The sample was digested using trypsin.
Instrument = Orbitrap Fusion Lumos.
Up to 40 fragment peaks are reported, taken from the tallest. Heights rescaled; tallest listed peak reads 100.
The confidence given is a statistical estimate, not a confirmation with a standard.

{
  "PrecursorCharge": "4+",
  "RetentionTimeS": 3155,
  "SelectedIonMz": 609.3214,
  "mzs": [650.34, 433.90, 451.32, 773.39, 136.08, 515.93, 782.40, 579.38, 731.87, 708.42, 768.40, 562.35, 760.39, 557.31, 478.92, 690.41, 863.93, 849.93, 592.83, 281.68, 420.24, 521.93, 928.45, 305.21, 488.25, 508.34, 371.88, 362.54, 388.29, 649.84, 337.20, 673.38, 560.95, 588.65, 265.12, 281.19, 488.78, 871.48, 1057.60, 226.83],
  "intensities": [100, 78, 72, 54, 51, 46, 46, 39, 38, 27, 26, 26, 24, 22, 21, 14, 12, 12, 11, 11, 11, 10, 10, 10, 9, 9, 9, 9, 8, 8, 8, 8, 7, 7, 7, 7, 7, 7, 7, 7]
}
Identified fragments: y(1) +K(+304.21) = 451.32, y(2) +Q = 579.38, y(3) +E = 708.42, y(4) +Y = 871.48, b(1) +(+304.21)-D = 420.24, b(6)^2 = 488.78, b(7)^2 +H = 557.31, b(7)^3 = 371.88, b(8)^2 +A = 592.83, b(9)^2 +D = 650.34, b(9)^3 = 433.90, b(10)^2 +Y = 731.87, b(10)^3 = 488.25, b(11)^2 +T = 782.40, b(11)^3 = 521.93, b(12)^2 +Y = 863.93, b(13)^2 +E = 928.45, y(2)-NH3 = 562.35, y(2)-NH3^2 = 281.68, y(3)-H2O = 690.41, b(11)-H2O^2 = 773.39, internal-YT = 265.12, Imm-Y = 136.08, intact tag = 305.21
Potential peptides:
* (+304.21)-DVFRPGHADYTYEQK(+304.21) (0.99)
Modified residues: a TMTpro tag on the N-terminus and a TMTpro tag on K15 | Molecular formula: C98[13C]14H166N24[15N]4O32 | Monoisotopic mass: 2433.2574 Da | Mass error: -0.4 ppm | Backbone bonds with an ion: 10 of 14 | Precursor neutral mass: 2433.256 Da | Order taken from the database: V2-G6